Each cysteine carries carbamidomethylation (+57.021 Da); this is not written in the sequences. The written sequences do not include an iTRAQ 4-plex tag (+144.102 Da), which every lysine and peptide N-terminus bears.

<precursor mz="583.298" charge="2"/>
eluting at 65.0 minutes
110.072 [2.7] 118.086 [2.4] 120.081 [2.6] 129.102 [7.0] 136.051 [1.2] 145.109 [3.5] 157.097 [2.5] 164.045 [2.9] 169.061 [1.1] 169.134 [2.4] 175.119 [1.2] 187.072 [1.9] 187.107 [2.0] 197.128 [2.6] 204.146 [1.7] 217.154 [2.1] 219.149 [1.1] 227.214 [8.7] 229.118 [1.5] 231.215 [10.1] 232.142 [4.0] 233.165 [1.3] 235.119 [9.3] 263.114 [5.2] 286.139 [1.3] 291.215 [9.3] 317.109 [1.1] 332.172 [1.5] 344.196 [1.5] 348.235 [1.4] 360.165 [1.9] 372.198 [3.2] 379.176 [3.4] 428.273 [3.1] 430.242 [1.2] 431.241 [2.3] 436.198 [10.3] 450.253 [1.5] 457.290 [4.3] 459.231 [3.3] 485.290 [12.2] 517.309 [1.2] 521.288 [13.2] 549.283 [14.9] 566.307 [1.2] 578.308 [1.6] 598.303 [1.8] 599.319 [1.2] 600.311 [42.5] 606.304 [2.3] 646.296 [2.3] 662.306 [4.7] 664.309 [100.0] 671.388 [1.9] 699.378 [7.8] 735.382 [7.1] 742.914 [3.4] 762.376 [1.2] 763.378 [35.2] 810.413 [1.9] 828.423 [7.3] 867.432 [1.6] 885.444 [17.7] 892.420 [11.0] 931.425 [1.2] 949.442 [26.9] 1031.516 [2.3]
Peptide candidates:
1. SM[Oxidation]GLDVEGVV (99%)
PTMs: oxidation on M2; Molecular formula: C46[13C]3H84N11[15N]O18S; Cleavages seen: 9 of 9; From protein: Large ribosomal subunit protein uL11 (rplK, Q5F5R1); Organism: Neisseria gonorrhoeae; Order taken from the database: none
Peaks accounted for:
* 118.086 = y1
* 129.102 = int. GV-CO
* 145.109 = tag ion
* 157.097 = int. GV
* 169.061 = int. EG-H2O
* 187.072 = int. EG
* 204.146 = a1
* 217.154 = y2
* 229.118 = int. LD
* 232.142 = b1
* 286.139 = int. GLD
* 372.198 = b3-CH4SO
* 379.176 = b2
* 436.198 = b3
* 521.288 = a4
* 549.283 = b4
* 600.311 = b5-CH4SO
* 646.296 = b5-H2O
* 664.309 = b5
* 699.378 = b6-CH4SO
* 735.382 = a6
* 763.378 = b6
* 828.423 = b7-CH4SO
* 885.444 = b8-CH4SO
* 892.420 = b7
* 931.425 = b8-H2O
* 949.442 = b8

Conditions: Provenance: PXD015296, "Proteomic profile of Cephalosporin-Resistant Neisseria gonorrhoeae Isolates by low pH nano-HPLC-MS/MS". The analysed material came from Neisseria gonorrhoeae. Protease for the digest: trypsin. What were the spectra measured on? Q Exactive.